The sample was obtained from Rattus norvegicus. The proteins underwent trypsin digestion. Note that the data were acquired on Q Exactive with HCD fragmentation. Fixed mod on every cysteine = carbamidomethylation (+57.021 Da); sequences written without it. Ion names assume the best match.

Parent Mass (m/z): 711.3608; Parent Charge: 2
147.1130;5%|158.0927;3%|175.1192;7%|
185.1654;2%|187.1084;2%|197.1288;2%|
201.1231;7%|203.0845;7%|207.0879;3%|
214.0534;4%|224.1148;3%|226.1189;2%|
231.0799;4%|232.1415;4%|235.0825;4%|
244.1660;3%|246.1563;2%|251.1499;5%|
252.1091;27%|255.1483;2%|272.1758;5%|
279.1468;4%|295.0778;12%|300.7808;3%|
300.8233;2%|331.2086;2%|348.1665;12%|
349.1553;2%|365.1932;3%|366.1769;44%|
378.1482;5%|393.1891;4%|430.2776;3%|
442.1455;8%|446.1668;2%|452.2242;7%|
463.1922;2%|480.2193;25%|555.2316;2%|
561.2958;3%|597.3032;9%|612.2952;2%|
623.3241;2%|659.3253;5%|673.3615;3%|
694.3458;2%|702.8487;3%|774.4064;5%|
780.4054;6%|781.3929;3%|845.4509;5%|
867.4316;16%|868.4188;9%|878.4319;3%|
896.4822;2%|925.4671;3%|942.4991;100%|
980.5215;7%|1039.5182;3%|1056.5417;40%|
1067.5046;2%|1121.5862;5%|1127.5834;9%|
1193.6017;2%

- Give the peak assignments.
    175.1192 y1+ +R
  232.1415 y2+ +G
  331.2086 y3+ +V
  430.2776 y4+ +V
  673.3615 y6+ +NE
  774.4064 y7+ +T
  845.4509 y8+ +A
  942.4991 y9+ +P
  1056.5417 y10+ +N
  1193.6017 y11+ +H
  597.3032 y11++
  366.1769 b3+ +DIH
  480.2193 b4+ +N
  158.0927 y1-NH3+
  925.4671 y9-NH3+
  1039.5182 y10-NH3+
  348.1665 b3-H2O+
  463.1922 b4-NH3+
  201.1231 a2+
  452.2242 a4+
  702.8487 precursor-NH3++
  224.1148 int. HN-CO
  251.1499 int. IH
  252.1091 int. HN
  365.1932 int. IHN
  612.2952 int. PATNEV

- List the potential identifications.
  DIHNPATNEVVGR, very high

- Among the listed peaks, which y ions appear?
  y1, y2, y3, y4, y6, y7, y8, y9, y10 and y11.

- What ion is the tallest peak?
  The signal at m/z 942.4991 corresponds to y9+, namely the last 9 residues (PATNEVVGR), charge 1+.

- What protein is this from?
  Methylmalonate-semialdehyde/malonate-semialdehyde dehydrogenase [acylating], mitochondrial (Aldh6a1, Q02253), residues 58 to 70.